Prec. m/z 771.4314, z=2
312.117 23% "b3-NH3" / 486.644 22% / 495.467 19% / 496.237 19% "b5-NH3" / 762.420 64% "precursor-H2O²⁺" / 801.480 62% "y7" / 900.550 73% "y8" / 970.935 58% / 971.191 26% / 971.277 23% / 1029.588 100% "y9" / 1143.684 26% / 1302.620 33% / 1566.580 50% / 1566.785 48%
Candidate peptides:
- QAEALEVDNKLLAK (confidence 0.60)

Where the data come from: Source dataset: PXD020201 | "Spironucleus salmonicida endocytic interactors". The biological material was derived from Spironucleus salmonicida. Native anti-HA co-immunoprecipitation from wild-type and HA-CHC transgenic S. salmonicida trophozoites without cross-linking; SDS-PAGE, Instant blue staining, in-gel trypsin digestion; label-free LC-MS/MS on Orbitrap Fusion Lumos; Scaffold spectral-count filtering. Conditions of this sample: extract: native anti-HA co-immunoprecipitation eluate. Proteins were cut into peptides with trypsin. Which instrument? Orbitrap Fusion Lumos.